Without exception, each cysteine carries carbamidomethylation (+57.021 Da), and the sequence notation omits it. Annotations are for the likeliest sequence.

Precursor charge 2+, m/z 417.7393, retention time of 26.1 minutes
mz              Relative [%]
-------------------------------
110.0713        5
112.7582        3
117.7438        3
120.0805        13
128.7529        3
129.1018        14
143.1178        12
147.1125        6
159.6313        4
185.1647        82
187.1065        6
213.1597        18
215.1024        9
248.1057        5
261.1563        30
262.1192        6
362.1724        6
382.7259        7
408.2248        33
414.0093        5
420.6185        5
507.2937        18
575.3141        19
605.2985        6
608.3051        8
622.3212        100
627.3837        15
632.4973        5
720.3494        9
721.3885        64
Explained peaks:
- y(1) +K, 147.1125
- y(2) +N, 261.1563
- y(3) +F, 408.2248
- y(4) +V, 507.2937
- y(5) +D, 622.3212
- y(6) +V, 721.3885
- b(2) +IV, 213.1597
- y(1)-H2O, 129.1018
- y(5)-NH3, 605.2985
- a(2), 185.1647
- internal VD-CO, 187.1065
- internal VD, 215.1024
- internal FN, 262.1192
- internal DVF, 362.1724
- imm. F, 120.0805
Ranked matches:
* IVDVFNK (confidence 0.99)
Chemical formula: C39H63N9O11
Theoretical neutral mass: 833.4647 Da
Matched intensity: 79%
Cleavages seen: 6 of 6
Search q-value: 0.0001
Protein's organism: Ferrimicrobium acidiphilum
Neutral mass: 833.464 Da

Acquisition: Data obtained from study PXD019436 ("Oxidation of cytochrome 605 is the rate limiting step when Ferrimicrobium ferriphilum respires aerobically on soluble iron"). The sample derives from Ferrimicrobium acidiphilum DSM 19497. Conditions of this sample: strain: DSM 19497; material: cells. The digest was prepared with trypsin. For these measurements the instrument was Orbitrap Fusion and fragmentation was done by HCD.